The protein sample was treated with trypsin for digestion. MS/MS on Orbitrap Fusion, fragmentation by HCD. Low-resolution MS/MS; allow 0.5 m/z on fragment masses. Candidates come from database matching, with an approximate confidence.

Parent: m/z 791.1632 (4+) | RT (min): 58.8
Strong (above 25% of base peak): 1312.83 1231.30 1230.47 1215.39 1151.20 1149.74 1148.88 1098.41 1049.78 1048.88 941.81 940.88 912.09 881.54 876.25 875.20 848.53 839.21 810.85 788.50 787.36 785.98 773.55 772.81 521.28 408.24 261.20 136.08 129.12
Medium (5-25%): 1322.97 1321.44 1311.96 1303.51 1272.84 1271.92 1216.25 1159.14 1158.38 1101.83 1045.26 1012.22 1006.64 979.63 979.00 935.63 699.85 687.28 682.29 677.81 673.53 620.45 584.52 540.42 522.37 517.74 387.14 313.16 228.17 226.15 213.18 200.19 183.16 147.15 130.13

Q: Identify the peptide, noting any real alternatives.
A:
#1 KVLAQYYTVTDEHHRSEEELLVIFNK (99%)

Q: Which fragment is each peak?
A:
  129.12 y1-H2O
  136.08 immonium Y
  147.15 y1
  200.19 a2
  228.17 b2
  261.20 y2
  313.16 a3
  408.24 y3
  521.28 y4
  540.42 b5
  584.52 b10²⁺ or y14³⁺
  620.45 y5
  772.81 b19³⁺
  810.85 b20³⁺
  848.53 b7-H2O or b21³⁺
  876.25 y14²⁺
  881.54 b22³⁺
  940.88 y15²⁺
  979.00 y24³⁺
  1012.22 y25³⁺
  1048.88 y17²⁺
  1098.41 y18²⁺
  1148.88 y19²⁺
  1158.38 b19²⁺
  1215.39 b20²⁺
  1230.47 y20²⁺
  1271.92 b21²⁺
  1311.96 y21²⁺
  1321.44 b22²⁺

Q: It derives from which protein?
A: Cell growth-regulating nucleolar protein (LYAR, Q9NX58), residues 335 to 360.

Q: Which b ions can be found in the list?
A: b2, b5, b19, b20, b21 and b22.

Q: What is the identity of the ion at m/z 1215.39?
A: The signal at m/z 1215.39 corresponds to b20²⁺, namely the first 20 residues (KVLAQYYTVTDEHHRSEEEL), charge 2+.